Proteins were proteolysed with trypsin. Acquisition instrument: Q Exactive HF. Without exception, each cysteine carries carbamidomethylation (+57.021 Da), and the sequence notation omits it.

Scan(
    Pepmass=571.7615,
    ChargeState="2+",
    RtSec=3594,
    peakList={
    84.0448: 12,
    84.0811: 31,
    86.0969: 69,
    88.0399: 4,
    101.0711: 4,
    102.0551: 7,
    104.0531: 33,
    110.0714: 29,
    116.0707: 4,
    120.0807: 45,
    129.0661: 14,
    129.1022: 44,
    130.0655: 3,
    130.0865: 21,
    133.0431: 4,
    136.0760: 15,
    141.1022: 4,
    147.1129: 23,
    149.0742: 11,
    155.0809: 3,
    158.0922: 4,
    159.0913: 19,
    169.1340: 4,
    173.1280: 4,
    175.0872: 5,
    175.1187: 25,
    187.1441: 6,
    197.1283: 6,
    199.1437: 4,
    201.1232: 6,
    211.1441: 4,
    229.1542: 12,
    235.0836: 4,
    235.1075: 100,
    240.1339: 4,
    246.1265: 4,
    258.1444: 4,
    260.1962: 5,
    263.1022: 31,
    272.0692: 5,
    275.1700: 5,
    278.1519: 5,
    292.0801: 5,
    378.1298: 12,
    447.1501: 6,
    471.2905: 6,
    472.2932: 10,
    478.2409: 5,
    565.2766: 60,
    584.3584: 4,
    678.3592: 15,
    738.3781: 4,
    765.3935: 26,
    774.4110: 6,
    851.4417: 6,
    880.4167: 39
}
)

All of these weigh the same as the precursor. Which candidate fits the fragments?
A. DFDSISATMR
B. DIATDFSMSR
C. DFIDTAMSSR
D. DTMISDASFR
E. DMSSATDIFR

(A)

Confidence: 99%
Fragment matches:
m/z 175.12: y1+
m/z 478.24: y4+
m/z 565.28: y5+
m/z 678.36: y6+
m/z 765.39: y7+
m/z 880.42: y8+
m/z 263.10: b2+
m/z 378.13: b3+
m/z 158.09: y1-NH3+
m/z 447.15: b4-H2O+
m/z 88.04: a1+
m/z 235.11: a2+
m/z 173.13: int SI-CO
m/z 201.12: int SI
m/z 86.10: imm. L/I
m/z 104.05: imm. M
m/z 120.08: imm. F